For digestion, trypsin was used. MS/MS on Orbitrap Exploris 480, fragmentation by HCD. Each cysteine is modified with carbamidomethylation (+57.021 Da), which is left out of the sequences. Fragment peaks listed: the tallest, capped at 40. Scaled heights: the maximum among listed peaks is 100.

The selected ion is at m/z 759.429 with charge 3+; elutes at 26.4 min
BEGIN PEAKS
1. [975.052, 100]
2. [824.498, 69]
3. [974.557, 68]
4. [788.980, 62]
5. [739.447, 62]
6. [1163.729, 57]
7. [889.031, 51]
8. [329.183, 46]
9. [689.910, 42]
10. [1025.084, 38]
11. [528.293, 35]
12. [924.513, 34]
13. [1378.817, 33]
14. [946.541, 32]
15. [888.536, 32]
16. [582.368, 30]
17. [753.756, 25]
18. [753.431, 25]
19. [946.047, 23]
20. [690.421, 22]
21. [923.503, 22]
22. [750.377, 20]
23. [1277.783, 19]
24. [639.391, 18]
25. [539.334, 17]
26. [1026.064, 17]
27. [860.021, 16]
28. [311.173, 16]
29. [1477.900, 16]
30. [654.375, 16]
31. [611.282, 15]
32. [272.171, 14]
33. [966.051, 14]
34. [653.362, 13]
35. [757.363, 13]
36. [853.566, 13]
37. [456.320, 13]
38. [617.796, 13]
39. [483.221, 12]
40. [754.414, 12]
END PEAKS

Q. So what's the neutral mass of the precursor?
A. Take the m/z, subtract 1.00728, multiply what remains by 3, and you get 2275.265 Da.

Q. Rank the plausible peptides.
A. GGLTGDGAAVVTNPNVQLRPVLK
Reliability: 99%

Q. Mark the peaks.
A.
975.052,y19++ 13C
824.498,y15++
974.557,y19++
788.980,y14++
739.447,y13++
1163.729,y10+
889.031,y17++ 13C
329.183,b4+
689.910,y12++
1025.084,y20++
1378.817,y12+
946.541,y18++ 13C
888.536,y17++
582.368,y10++
753.756,precursor-NH3+++
753.431,precursor-H2O+++
946.047,y18++
1277.783,y11+
639.391,y11++
860.021,y16++
311.173,b4-H2O+
1477.900,y13+
611.282,b8-H2O+
966.051,y19-NH3++
853.566,y7+
456.320,y4+
483.221,b6-H2O+